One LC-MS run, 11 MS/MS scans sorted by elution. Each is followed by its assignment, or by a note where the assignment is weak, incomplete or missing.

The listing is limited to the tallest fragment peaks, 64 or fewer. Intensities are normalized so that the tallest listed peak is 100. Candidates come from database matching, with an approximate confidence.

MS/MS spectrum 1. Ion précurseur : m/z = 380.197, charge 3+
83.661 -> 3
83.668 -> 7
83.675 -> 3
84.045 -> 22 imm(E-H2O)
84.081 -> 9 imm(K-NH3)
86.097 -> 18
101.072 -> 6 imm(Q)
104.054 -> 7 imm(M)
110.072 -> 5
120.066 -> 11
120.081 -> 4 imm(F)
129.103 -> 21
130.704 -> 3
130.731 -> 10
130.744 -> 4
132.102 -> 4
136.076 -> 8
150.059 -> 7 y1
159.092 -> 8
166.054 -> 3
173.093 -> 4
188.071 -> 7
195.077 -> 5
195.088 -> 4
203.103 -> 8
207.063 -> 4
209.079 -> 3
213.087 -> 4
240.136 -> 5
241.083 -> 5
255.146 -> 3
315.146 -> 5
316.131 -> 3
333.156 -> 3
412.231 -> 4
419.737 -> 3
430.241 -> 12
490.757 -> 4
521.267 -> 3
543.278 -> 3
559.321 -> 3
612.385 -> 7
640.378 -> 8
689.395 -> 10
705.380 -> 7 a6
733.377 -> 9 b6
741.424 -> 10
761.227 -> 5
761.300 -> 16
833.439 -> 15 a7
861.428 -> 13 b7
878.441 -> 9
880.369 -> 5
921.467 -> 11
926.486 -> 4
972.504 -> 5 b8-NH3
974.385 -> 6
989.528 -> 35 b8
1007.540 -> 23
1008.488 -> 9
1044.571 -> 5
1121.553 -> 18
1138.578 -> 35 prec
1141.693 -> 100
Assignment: RREGFSQKM (0.25)
Measured neutral mass: 1137.569 Da

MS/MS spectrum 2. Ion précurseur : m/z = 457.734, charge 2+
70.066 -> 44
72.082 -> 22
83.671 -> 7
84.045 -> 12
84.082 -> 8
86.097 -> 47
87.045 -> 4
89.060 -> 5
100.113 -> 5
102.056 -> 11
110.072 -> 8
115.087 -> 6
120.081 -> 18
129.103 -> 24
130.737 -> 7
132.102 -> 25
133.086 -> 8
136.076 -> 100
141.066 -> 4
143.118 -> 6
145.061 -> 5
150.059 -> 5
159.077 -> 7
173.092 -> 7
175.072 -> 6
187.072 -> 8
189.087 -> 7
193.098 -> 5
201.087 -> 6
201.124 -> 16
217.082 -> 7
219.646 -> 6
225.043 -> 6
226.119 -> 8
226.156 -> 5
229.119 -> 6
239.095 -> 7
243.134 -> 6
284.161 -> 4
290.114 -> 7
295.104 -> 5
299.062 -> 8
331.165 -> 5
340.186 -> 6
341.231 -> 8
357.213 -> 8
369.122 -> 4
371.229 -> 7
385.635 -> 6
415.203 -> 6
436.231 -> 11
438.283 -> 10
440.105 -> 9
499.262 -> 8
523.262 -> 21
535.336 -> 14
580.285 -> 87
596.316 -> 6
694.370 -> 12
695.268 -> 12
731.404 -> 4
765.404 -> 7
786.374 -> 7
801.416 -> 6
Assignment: no reliable match
Measured neutral mass: 913.453 Da

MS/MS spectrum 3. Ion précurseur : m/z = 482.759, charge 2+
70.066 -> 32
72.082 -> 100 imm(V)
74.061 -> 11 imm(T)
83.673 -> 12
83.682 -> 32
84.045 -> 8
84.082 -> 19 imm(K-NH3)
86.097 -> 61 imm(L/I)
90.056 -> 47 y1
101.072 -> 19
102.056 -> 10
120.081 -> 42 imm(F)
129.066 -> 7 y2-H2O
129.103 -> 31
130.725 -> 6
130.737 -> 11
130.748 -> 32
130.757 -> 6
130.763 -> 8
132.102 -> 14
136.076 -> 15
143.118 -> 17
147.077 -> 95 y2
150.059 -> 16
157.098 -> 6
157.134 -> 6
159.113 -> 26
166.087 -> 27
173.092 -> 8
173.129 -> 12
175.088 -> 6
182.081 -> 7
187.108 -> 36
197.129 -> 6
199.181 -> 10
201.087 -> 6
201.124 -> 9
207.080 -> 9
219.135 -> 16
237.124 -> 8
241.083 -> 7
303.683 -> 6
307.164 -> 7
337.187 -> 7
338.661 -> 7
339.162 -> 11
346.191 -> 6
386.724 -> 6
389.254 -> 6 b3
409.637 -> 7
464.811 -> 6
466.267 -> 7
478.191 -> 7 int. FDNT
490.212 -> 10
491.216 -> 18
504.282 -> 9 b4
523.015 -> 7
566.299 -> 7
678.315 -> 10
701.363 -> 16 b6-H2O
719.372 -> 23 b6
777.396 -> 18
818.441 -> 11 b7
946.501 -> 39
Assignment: KLFDNTVGA (0.90)
Matched intensity: 41%; Cleavages seen: 5 of 8; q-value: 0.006; Measured neutral mass: 963.503 Da

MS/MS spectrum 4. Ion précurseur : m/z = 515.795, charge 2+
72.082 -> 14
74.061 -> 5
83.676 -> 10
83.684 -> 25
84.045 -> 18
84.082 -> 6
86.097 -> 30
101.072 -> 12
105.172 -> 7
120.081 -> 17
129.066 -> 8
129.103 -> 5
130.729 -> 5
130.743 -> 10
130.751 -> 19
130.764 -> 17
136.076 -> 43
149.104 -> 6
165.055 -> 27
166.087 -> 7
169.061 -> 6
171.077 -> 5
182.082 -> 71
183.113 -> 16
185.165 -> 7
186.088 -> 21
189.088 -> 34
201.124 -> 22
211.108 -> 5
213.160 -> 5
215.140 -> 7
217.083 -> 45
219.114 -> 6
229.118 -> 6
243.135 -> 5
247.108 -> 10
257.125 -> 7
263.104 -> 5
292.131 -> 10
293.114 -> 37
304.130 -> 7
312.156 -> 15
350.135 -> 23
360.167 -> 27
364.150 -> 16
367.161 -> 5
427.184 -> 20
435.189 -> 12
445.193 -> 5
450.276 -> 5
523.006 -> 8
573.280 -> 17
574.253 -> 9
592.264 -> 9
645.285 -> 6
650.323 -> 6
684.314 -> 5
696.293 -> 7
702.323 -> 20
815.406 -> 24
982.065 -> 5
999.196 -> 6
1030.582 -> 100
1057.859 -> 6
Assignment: unknown
Measured neutral mass: 1029.575 Da

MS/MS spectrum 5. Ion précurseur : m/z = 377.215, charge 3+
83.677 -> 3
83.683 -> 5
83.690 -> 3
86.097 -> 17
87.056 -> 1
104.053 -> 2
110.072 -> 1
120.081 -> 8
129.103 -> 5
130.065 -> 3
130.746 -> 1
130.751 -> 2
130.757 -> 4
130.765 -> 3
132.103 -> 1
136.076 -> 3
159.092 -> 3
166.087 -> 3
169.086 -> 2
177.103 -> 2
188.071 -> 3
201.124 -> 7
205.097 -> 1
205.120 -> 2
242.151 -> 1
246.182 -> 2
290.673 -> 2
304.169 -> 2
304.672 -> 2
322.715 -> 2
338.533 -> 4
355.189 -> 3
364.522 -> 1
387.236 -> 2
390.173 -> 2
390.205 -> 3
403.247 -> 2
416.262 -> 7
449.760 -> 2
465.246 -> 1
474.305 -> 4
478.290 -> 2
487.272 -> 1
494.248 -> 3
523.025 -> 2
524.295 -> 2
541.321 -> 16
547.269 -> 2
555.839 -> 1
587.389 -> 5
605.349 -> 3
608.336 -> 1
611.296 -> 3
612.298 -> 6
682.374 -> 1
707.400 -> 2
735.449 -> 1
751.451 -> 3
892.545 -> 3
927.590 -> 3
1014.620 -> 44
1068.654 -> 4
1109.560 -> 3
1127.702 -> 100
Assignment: unknown
Measured neutral mass: 1128.623 Da

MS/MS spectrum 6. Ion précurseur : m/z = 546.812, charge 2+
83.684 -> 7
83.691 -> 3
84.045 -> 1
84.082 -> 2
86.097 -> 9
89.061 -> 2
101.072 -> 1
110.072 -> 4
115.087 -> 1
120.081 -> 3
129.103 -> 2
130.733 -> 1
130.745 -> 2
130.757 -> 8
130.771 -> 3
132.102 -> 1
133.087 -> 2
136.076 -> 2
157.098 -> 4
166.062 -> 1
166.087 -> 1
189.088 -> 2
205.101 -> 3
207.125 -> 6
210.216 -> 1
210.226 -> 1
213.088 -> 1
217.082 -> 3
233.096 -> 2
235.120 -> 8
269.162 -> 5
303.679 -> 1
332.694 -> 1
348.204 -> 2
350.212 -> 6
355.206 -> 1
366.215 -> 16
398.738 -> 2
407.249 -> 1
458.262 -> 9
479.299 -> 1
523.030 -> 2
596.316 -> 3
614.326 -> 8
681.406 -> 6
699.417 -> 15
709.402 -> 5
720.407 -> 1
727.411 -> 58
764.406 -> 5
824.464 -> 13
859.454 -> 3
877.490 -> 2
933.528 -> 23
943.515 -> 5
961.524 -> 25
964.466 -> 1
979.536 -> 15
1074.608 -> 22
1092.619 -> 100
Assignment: no peptide assigned
Measured neutral mass: 1091.609 Da

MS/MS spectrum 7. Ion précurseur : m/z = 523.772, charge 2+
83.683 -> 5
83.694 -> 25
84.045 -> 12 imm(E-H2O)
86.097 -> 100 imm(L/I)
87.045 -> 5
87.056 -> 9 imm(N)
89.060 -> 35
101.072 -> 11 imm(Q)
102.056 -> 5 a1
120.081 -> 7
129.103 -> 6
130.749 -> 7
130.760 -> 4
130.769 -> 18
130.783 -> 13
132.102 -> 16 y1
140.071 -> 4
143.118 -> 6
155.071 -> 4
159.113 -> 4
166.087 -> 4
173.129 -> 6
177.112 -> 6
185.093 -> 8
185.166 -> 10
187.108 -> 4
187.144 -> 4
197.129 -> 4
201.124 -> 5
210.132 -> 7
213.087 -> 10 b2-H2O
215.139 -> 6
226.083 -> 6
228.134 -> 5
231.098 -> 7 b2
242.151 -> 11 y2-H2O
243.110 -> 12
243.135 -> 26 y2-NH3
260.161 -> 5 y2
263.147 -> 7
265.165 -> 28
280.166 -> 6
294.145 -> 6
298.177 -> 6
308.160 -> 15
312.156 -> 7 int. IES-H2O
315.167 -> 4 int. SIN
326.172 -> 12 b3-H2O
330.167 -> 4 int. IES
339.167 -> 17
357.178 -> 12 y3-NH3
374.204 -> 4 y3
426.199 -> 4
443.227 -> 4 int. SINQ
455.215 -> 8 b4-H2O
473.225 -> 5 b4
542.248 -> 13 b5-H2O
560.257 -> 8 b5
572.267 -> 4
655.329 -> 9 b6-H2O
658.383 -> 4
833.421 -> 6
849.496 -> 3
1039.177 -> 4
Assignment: ETIESINQL (0.98)
Matched intensity: 47%; Cleavages seen: 6 of 8; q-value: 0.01; Measured neutral mass: 1045.529 Da

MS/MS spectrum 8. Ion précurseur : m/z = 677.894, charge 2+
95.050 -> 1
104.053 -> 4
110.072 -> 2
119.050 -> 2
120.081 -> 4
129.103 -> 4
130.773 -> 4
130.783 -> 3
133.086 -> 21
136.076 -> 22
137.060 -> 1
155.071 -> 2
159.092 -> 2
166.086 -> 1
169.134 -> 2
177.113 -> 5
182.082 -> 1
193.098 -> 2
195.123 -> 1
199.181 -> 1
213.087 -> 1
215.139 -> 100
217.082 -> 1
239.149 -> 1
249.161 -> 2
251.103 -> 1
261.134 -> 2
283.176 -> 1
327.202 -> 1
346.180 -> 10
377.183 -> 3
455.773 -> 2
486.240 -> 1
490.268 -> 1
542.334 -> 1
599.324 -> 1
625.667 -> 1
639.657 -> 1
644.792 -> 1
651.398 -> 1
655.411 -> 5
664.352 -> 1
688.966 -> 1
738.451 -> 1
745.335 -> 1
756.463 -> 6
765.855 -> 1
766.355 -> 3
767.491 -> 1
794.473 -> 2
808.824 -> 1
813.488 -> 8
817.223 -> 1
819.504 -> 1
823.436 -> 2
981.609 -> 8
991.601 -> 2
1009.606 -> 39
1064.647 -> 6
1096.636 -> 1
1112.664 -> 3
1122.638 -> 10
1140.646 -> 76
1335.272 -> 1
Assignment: not identified
Measured neutral mass: 1353.773 Da

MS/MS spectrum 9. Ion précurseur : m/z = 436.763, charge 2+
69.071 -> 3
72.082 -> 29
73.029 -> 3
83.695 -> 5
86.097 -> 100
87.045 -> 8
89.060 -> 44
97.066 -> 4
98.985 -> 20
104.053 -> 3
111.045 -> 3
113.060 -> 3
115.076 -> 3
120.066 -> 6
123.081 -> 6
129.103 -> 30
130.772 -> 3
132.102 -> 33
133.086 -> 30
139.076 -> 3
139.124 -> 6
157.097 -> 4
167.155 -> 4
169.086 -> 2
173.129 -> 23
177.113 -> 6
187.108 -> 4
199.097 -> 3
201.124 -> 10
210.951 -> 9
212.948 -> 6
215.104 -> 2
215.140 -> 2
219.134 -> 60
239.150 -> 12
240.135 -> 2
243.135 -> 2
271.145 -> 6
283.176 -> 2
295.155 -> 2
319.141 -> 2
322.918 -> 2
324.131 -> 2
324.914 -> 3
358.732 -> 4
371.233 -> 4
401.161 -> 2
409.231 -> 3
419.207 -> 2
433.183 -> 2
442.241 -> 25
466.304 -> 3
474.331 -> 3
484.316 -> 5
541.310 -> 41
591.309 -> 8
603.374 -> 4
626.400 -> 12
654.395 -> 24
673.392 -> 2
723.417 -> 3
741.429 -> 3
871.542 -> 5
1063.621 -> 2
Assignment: no reliable match
Measured neutral mass: 871.511 Da

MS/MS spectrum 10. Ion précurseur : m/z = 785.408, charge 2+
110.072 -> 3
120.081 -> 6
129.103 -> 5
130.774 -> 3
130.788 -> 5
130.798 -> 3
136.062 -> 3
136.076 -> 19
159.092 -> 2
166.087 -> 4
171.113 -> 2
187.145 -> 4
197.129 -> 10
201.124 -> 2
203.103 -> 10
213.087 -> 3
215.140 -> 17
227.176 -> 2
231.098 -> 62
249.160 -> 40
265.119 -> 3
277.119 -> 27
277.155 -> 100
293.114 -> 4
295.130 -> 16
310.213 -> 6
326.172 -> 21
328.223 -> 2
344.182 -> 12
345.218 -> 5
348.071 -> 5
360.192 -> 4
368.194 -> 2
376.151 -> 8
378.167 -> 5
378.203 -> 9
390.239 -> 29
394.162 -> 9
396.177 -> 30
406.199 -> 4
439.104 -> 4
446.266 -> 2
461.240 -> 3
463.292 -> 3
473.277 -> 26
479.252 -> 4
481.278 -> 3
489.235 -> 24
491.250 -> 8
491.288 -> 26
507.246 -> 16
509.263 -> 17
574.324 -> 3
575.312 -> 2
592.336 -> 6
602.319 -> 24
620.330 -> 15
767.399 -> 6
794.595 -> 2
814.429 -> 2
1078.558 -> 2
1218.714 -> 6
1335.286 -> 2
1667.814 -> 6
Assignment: none found
Measured neutral mass: 1568.801 Da

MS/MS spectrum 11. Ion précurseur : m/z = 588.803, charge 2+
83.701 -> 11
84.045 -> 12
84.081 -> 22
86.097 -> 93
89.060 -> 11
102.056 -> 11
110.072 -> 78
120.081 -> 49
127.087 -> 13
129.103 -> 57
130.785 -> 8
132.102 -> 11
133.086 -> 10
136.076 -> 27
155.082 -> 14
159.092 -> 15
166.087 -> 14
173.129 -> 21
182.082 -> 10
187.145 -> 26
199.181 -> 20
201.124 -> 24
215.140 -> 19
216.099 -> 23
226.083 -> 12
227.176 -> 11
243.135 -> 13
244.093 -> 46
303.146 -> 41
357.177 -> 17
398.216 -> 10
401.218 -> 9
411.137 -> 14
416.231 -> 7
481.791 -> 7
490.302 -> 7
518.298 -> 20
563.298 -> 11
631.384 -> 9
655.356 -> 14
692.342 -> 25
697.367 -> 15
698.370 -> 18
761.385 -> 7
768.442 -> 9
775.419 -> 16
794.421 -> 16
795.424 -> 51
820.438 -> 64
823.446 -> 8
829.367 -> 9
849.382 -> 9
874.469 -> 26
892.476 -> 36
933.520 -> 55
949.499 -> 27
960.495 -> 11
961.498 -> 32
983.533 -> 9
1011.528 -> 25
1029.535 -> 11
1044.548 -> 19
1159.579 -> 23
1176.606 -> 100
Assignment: unassigned
Measured neutral mass: 1175.591 Da

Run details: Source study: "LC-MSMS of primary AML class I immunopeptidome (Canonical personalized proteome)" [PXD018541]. Sample from Homo sapiens. Conditions of this sample: material: xenograft tumor from NSG mouse; clinical group: acute myeloid leukemia; extract: MHC class I peptides. Sample preparation did not include digestion with a protease. The experiment used Q Exactive HF as its mass spectrometer.